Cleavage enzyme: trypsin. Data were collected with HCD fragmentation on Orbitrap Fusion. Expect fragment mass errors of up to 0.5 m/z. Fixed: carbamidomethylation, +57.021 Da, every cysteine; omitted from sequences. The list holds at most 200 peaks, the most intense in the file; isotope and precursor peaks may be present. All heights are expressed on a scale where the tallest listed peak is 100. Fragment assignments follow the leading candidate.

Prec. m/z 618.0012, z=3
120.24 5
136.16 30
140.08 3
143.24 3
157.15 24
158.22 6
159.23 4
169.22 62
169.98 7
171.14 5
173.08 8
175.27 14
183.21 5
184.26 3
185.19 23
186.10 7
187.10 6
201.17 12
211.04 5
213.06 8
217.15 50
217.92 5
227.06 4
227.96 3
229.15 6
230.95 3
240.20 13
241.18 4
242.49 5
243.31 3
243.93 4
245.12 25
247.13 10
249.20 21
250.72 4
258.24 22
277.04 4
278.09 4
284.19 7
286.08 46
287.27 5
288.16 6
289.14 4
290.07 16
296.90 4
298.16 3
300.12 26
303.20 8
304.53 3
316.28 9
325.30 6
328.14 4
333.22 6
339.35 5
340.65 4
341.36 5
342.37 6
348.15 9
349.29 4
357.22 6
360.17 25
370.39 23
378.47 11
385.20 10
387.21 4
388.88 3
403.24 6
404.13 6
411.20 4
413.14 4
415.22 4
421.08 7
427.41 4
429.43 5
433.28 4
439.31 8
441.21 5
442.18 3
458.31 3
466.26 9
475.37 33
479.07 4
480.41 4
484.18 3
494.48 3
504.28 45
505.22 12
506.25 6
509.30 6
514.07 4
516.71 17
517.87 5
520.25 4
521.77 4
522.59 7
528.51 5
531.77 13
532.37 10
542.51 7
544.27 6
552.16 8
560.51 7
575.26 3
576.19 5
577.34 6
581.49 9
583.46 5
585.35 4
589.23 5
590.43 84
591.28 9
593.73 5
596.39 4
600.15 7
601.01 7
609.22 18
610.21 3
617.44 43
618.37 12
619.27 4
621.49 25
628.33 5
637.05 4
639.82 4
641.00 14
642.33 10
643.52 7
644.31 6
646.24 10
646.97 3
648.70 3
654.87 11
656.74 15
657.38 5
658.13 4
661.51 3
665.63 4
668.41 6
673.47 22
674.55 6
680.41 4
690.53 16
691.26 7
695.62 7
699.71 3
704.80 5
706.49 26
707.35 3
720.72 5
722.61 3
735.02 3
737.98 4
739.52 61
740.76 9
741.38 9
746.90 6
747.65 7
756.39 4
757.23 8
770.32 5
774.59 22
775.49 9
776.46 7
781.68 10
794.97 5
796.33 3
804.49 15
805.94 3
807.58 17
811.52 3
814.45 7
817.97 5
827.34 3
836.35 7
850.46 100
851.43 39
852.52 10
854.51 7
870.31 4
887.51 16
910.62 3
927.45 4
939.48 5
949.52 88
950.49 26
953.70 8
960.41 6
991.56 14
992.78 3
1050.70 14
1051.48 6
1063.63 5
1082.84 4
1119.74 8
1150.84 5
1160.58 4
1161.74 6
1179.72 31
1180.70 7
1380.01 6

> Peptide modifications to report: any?
No, nothing to report.

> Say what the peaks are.
ion	m/z
y10++	590.43
y6	739.52
a2	217.15
y10	1179.72
b3	360.17
b2	245.12
y1-H2O	157.15
y6++	370.39
b6	673.47
y12++	690.53
y14++	804.49
y1	175.27
y5	642.33
y10-H2O++	581.49
y8	953.70
y10 M+1	1180.70
b6 M+1	674.55
b5	544.27
b7	770.32

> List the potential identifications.
LMDLAEPETLPPKIER (confidence 99%)